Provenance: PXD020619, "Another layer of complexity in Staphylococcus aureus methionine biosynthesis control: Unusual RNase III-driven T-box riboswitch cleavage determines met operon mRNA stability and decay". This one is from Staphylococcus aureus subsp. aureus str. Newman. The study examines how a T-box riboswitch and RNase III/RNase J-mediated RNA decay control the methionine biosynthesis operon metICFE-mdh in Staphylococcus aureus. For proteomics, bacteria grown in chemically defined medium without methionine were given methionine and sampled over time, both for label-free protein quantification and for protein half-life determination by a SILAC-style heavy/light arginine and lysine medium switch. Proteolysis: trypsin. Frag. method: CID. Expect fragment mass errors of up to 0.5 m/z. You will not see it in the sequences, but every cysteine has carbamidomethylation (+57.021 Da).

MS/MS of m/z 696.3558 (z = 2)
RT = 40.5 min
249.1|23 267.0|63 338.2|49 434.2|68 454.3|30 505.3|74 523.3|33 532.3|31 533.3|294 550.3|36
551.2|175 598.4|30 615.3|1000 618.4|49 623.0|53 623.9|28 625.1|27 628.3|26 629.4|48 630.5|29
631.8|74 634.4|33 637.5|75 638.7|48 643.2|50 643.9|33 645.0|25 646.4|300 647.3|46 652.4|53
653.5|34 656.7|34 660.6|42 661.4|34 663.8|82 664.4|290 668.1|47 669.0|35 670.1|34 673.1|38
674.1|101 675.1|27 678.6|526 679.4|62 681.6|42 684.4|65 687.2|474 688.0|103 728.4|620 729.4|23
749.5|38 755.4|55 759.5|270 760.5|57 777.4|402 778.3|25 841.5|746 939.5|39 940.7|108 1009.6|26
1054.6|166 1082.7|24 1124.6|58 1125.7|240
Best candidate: EHANVILPNNDR, probability 99%
Mods: none
Chemical formula: C58H94N20O20
Monoisotopic mass: 1390.6953 Da
Mass error: +1.2 ppm
Intensity explained: 68%
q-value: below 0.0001
Ions assigned:
ion	m/z
b(2)-H2O	249.1
b(3)	338.2
b(4)-H2O	434.2
a(5)	523.3
b(5)-H2O	533.3
b(5)	551.2
y(5)-NH3	598.4
y(5)	615.3
b(6)-H2O	646.4
b(6)	664.4
prec-H2O++	687.2
y(6)	728.4
y(6) isotope	729.4
a(7)	749.5
b(7)-H2O	759.5
b(7)	777.4
b(7) isotope	778.3
y(7)	841.5
y(8)	940.7
y(9)	1054.6
y(10)	1125.7